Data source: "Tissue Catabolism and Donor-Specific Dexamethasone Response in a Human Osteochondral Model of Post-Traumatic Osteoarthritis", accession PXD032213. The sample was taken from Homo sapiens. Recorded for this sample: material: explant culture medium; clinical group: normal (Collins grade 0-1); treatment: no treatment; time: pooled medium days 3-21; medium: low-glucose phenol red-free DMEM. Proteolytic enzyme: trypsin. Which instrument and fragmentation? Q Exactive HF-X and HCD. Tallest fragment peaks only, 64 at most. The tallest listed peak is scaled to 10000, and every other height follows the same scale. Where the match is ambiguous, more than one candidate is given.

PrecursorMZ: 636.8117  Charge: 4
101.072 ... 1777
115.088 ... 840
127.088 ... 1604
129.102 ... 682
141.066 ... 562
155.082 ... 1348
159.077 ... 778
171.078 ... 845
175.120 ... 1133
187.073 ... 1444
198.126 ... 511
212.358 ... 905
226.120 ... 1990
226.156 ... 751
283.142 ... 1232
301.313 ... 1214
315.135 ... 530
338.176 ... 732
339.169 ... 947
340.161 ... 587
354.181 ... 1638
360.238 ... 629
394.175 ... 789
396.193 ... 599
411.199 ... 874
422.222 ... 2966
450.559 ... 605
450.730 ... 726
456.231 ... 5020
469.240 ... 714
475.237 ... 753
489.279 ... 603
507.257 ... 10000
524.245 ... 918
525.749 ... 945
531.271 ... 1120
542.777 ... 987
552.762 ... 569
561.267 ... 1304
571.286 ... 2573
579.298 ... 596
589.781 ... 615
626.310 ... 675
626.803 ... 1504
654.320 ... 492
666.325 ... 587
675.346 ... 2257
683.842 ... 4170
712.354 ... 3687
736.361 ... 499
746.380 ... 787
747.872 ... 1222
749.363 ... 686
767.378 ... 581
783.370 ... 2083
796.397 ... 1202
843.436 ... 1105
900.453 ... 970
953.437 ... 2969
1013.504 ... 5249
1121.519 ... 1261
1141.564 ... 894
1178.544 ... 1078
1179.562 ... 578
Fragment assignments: 507.257 -> y10²⁺ | 1013.504 -> y10 | 456.231 -> y14³⁺ | 683.842 -> y14²⁺ | 712.354 -> y15²⁺ | 953.437 -> b10 | 422.222 -> y8²⁺ | 571.286 -> y12²⁺ | 675.346 -> y6 | 783.370 -> b8 | 226.120 -> int. PQ | 101.072 -> immonium Q | 354.181 -> int. AGPQ | 127.088 -> int. GP-CO | 626.803 -> y13-NH3²⁺ | 187.073 -> b2 | 155.082 -> int. GP | 561.267 -> b12²⁺ | 1121.519 -> b12 | 283.142 -> int. QGP | 747.872 -> y16²⁺ | 796.397 -> y17²⁺ | 175.120 -> y1 | 531.271 -> y17³⁺ | 843.436 -> y8 | 1178.544 -> b13 | 542.777 -> y11²⁺ | 900.453 -> y9 | 339.169 -> int. P(+15.99)GPA | 525.749 -> b11²⁺ | 524.245 -> int. PQGAP(+15.99)G | 1141.564 -> y12 | 171.078 -> int. P(+15.99)G | 746.380 -> y7 | 159.077 -> a2 | 475.237 -> y15³⁺ | 226.156 -> int. PK | 338.176 -> y6²⁺ | 450.730 -> y9²⁺ | 626.310 -> y13-H2O²⁺ | 360.238 -> y3 | 589.781 -> b13²⁺ | 489.279 -> y4 | 396.193 -> int. P(+15.99)GPAG | 579.298 -> b6-H2O | 340.161 -> int. GPQG | 315.135 -> b3 | 198.126 -> int. PQ-CO | 654.320 -> b7
Proposed sequence: GEQGPKGEP(+15.99)GPAGPQGAP(+15.99)GPAGEEGKR
Est. probability: 75%
Next best: none of these 25%